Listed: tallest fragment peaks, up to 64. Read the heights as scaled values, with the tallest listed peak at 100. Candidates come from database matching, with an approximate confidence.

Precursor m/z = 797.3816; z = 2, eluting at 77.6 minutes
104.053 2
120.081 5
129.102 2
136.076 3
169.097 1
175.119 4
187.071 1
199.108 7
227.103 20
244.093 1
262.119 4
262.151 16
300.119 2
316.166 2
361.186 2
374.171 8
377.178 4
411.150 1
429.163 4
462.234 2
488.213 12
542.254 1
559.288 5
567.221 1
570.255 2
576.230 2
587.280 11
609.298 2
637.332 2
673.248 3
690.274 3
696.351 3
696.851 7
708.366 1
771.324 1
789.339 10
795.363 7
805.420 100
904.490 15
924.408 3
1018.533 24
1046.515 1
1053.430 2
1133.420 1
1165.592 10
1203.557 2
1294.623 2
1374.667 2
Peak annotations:
175.12  y1
262.15  y2
377.18  y3
637.33  y5
708.37  y6
805.42  y7
904.49  y8
1018.53  y9
1165.59  y10
696.35  y12++
300.12  b3
429.16  b4
576.23  b5
690.27  b6
789.34  b7
1374.67  y12-NH3
411.15  b4-H2O
673.25  b6-NH3
771.32  b7-H2O
169.10  int PA
199.11  int PE-CO
227.10  int PE
262.12  int FN
316.17  int PAF
361.19  int FNV
374.17  int PEF
488.21  int PEFN
587.28  int PEFNV
120.08  immonium F
Match: SDPEFNVPAFIDSR [0.99]
Modifications: none | Chemical formula: C71H104N18O24 | Matched intensity: 85% | Taxon: Drosophila melanogaster | Neutral mass: 1592.749 Da | Stretches of unproven order: S1-D2, F10-I11

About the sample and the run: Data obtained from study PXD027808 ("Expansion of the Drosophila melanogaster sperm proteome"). Source organism: Drosophila melanogaster. The sample: strain: w1118; material: sperm from seminal vesicles; time: 7 days old; medium: cornmeal medium. Digestion protease: trypsin. Analysis was carried out on Q Exactive.